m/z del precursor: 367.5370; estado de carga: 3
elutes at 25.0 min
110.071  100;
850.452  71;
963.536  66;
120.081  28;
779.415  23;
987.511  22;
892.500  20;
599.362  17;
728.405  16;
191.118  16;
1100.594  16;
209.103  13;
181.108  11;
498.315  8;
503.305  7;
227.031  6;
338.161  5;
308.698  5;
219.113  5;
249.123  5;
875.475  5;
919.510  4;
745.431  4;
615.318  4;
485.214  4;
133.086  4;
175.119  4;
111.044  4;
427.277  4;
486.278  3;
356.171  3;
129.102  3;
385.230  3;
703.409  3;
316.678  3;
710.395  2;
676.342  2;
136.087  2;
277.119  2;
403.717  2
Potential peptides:
  HAFETARRL, probability 0.99
Precursor mass error: +0.4 ppm
Protein: Serine/threonine-protein phosphatase 1 regulatory subunit 10 (PPP1R10, Q96QC0)
Position in protein: 442-450
Taxon: Homo sapiens
Matched peaks:
110.071  100 Imm-H;
850.452  71 none;
963.536  66 y8;
120.081  28 Imm-F;
779.415  23 none;
987.511  22 none;
892.500  20 y7;
599.362  17 y5-NH3;
728.405  16 y6-NH3;
191.118  16 AF-CO internal;
1100.594  16 parent;
209.103  13 b2;
181.108  11 a2;
498.315  8 y4-NH3;
503.305  7 none;
227.031  6 none;
338.161  5 b3-H2O;
308.698  5 y5^2;
219.113  5 AF internal;
249.123  5 FE-CO internal;
875.475  5 y7-NH3;
919.510  4 none;
745.431  4 y6;
615.318  4 none;
485.214  4 b4;
133.086  4 none;
175.119  4 none;
111.044  4 none;
427.277  4 y3-NH3;
486.278  3 none;
356.171  3 b3;
129.102  3 none;
385.230  3 none;
703.409  3 none;
316.678  3 none;
710.395  2 none;
676.342  2 none;
136.087  2 none;
277.119  2 FE internal;
403.717  2 none

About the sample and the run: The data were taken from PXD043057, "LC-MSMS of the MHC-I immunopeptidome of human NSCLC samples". The analysed material came from Homo sapiens. Enzyme field: none; sample not digested. Spectra from orbitrap.